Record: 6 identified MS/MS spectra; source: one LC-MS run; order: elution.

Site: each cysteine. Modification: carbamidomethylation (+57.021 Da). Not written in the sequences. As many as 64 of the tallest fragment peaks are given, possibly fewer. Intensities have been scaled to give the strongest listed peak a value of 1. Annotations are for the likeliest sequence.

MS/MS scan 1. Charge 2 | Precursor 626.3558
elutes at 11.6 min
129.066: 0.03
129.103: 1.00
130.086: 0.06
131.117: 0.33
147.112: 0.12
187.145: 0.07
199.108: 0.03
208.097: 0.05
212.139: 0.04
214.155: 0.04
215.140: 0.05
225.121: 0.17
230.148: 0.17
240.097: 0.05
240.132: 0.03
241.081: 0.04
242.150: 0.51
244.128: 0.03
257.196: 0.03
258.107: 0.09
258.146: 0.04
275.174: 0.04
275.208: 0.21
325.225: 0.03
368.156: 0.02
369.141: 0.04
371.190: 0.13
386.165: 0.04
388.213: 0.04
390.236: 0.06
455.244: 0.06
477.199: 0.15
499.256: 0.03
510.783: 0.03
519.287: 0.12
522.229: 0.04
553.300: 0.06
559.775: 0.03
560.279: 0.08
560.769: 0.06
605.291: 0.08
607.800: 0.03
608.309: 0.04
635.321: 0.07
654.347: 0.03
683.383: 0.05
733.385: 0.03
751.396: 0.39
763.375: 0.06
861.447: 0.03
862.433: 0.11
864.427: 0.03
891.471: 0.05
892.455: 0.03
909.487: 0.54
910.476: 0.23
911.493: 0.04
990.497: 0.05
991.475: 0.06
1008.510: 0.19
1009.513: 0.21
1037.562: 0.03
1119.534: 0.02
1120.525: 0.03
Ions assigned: y1 +K at 147.112, y2 +Q at 275.174, y6 at 683.383, y8 +PE at 909.487, y8(2+) at 455.244, y9 +K at 1037.562, y9(2+) at 519.287, b2 +LT at 215.140, b10(2+) at 553.300, y1-18 at 129.103, y1-17 at 130.086, y2-17 at 258.146, y8-18 at 891.471, y8-17 at 892.455, y9-17(2+) at 510.783, b3-18 at 325.225, a2 at 187.145, internal PETGH at 522.229
Best candidate: LTKPETGHLQK (confidence 0.99)
Error: -1.0 ppm
Intensity explained: 36%
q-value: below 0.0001

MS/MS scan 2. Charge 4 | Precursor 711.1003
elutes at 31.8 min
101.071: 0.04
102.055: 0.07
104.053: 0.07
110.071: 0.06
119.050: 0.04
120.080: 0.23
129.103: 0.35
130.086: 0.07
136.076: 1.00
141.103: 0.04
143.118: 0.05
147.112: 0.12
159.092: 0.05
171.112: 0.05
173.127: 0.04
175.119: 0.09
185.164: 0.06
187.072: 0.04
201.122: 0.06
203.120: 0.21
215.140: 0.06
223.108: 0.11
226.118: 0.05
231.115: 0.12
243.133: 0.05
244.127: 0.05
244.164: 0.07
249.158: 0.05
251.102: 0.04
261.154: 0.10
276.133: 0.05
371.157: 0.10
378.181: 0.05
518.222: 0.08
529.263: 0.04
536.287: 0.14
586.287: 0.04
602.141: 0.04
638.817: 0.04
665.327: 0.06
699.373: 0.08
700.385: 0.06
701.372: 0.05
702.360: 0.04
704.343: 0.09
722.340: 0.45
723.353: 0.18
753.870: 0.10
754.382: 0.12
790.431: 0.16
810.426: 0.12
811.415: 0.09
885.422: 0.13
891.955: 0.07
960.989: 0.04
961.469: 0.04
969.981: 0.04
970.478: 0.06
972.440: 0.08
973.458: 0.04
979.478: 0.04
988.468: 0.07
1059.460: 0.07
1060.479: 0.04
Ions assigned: y1 +K at 147.112, y2 +N at 261.154, y4 +FQ at 536.287, y5 +E at 665.327, y6 +G at 722.340, y7 +Y at 885.422, y8 +S at 972.440, y9 +S at 1059.460, b2 +MV at 231.115, b3 +F at 378.181, b5 +AH at 586.287, b13(2+) at 704.343, b14(2+) +V at 753.870, b15(2+) +I at 810.426, b16(2+) +Y at 891.955, y1-18 at 129.103, y1-17 at 130.086, y2-17 at 244.127, b18-18(2+) at 969.981, b18-17(2+) at 970.478, a2 at 203.120, internal EG at 187.072, internal YS-28 at 223.108, internal YS at 251.102, internal FQ at 276.133, immonium Q at 101.071, immonium E at 102.055, immonium M at 104.053, immonium H at 110.071, immonium F at 120.080, immonium Y at 136.076
Best candidate: MVFAHGVDKEGHVVIYSSYGEFQNK (confidence 0.99)
Error: +4.5 ppm
Intensity explained: 67%
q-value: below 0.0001

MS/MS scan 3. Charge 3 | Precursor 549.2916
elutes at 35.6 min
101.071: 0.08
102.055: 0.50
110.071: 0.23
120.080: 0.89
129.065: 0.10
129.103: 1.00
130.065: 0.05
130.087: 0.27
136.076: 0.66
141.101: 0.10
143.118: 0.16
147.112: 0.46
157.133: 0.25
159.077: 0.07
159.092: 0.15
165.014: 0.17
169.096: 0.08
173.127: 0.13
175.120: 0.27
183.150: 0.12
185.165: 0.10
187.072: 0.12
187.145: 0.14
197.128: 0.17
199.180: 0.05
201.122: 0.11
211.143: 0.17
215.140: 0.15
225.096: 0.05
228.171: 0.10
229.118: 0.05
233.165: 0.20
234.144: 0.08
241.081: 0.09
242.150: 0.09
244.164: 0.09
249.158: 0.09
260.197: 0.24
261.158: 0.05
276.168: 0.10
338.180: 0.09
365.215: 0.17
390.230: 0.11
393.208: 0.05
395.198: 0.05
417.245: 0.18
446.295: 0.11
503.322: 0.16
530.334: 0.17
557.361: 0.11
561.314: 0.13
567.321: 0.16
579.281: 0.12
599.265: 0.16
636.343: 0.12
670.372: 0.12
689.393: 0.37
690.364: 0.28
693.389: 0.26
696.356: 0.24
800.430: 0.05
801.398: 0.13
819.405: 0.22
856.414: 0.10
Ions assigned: y1 +K at 147.112, y2 +L at 260.197, y4 +SV at 446.295, y6 +ED at 690.364, y7 +E at 819.405, y1-18 at 129.103, y1-17 at 130.087, y4-17(2+) at 215.140, y7-18 at 801.398, y11-17(2+) at 636.343, b2-18 at 241.081, b6-18 at 696.356, a1 at 102.055
Best candidate: EEVKVEIEEDSVLK (confidence 0.90)
Error: +4.4 ppm
Intensity explained: 33%
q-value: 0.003
Protein: 17.6 kDa class I heat shock protein 2 (HSP17.6B, Q9ZW31)
Species: Arabidopsis thaliana

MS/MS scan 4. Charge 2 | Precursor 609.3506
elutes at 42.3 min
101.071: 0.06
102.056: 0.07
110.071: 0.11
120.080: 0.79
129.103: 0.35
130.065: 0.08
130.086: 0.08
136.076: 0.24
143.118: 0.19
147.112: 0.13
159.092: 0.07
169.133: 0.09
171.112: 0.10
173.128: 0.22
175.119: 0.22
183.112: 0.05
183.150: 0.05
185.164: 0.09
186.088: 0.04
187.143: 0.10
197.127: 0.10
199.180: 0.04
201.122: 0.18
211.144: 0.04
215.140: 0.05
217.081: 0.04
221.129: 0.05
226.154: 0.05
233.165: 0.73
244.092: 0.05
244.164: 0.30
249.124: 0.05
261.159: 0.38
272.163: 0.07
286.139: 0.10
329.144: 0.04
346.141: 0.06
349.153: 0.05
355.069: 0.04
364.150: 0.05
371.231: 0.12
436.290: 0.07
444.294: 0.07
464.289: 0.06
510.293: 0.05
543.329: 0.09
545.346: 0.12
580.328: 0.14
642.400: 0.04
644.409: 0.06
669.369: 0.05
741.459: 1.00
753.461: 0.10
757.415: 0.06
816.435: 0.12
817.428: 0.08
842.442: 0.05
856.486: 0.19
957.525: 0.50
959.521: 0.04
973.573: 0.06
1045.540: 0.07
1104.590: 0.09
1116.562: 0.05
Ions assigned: y1 +R at 175.119, y4 +GLV at 444.294, y5 +T at 545.346, y6 +V at 644.409, y7 +P at 741.459, y7(2+) at 371.231, y8 +D at 856.486, y9 +T at 957.525, y10 +F at 1104.590, b2 +IF at 261.159, a2 at 233.165, internal GL-28 at 143.118, internal PV-28 at 169.133, internal GL at 171.112, internal VT-28 at 173.128, internal VT-18 at 183.112, internal PV at 197.127, internal VT at 201.122, internal TD at 217.081, internal FT-28 at 221.129, internal FT at 249.124, internal FTD-18 at 346.141, internal FTD at 364.150, immonium F at 120.080
Best candidate: IFTDPVTGLVR (confidence 0.99)
Error: +4.2 ppm
Intensity explained: 61%
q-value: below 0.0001

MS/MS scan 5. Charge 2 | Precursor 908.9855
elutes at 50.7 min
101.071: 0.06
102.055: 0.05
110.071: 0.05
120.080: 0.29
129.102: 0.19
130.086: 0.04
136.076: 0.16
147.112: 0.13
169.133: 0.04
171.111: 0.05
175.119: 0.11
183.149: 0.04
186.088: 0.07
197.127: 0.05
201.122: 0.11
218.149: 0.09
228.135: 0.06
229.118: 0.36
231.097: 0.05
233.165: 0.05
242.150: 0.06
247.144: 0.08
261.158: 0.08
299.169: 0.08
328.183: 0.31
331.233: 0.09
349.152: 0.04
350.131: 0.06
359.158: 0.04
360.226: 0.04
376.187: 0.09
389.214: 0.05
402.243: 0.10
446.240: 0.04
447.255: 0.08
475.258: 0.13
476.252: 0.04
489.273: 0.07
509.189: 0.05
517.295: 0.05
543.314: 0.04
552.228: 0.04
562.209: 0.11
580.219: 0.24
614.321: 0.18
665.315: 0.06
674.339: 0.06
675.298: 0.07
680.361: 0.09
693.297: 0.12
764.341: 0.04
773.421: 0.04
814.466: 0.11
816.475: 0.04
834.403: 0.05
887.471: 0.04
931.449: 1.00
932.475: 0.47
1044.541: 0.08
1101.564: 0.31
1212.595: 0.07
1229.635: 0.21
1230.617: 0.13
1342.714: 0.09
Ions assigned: y1 +R at 175.119, y3 +NI at 402.243, y5 +PD at 614.321, y7 +GY at 834.403, y8 +P at 931.449, y9 +L at 1044.541, y10 +G at 1101.564, y11 +Q at 1229.635, y12 +I at 1342.714, b2 +VE at 229.118, b3 +V at 328.183, b4 +F at 475.258, b7 +IQG at 773.421, y11-17 at 1212.595, a2 at 201.122, a4 at 447.255, internal GL at 171.111, internal QG at 186.088, internal NI at 228.135, internal FI-28 at 233.165, internal IQ at 242.150, internal VF at 247.144, internal FI at 261.158, internal IQG at 299.169, internal VFI at 360.226, internal EVF at 376.187, internal FIQ at 389.214, internal FIQG at 446.240, immonium Q at 101.071, immonium E at 102.055, immonium F at 120.080, immonium Y at 136.076
Best candidate: VEVFIQGLPGYPDNIR (confidence 0.99)
Error: +2.5 ppm
Intensity explained: 62%
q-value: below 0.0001

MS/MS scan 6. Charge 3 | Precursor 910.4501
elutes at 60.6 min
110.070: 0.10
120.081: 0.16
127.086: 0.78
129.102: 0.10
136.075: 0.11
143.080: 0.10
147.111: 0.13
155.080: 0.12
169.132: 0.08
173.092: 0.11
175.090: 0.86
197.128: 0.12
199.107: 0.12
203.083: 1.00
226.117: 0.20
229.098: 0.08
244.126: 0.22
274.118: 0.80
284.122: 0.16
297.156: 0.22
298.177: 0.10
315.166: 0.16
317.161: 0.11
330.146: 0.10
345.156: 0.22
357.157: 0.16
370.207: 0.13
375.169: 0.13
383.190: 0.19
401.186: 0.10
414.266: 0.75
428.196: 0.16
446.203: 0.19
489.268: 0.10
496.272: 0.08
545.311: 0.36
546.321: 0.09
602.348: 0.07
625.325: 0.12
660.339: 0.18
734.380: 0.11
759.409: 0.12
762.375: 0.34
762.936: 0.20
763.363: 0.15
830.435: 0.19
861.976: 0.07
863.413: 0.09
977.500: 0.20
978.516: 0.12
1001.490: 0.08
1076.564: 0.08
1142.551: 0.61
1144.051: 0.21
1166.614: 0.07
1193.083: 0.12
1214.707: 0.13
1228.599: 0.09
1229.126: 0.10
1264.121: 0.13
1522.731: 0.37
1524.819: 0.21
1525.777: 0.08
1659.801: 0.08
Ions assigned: y1 +K at 147.111, y4 +PGI at 414.266, y5 +M at 545.311, y6 +D at 660.339, y7 +V at 759.409, y8 +A at 830.435, y9 +F at 977.500, y10 +V at 1076.564, y14 at 1522.731, y15 +H at 1659.801, y21(2+) at 1142.551, y22(2+) +T at 1193.083, y23(2+) +A at 1228.599, y24(2+) +A at 1264.121, b2 +AM at 203.083, b3 +A at 274.118, b4 +A at 345.156, b5 +T at 446.203, y1-18 at 129.102, b5-18 at 428.196, a2 at 175.090, a4 at 317.161, internal PG-28 at 127.086, internal AA at 143.080, internal PG at 155.080, internal AT at 173.092, internal TP at 199.107, internal AAT-18 at 226.117, internal MP at 229.098, internal AAT at 244.126, internal PAD at 284.122, internal PADV at 383.190, internal PADVI at 496.272, immonium H at 110.070, immonium F at 120.081, immonium Y at 136.075
Best candidate: AMAATPADVIEHPDAYVFAVDMPGIK (confidence 0.99)
Error: +1.6 ppm
Intensity explained: 72%
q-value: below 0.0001
Protein: 17.7 kDa class II heat shock protein (HSP17.7, O81822)
Species: Arabidopsis thaliana

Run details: In terms of species, the sample is from Arabidopsis thaliana. The sample: strain: Col-0; material: seedling nuclei; time: 15-day-old seedlings; medium: MS medium with 1% sucrose; extract: nuclear protein extract. Peptides were generated by digestion with trypsin. Instrument: Q Exactive Plus.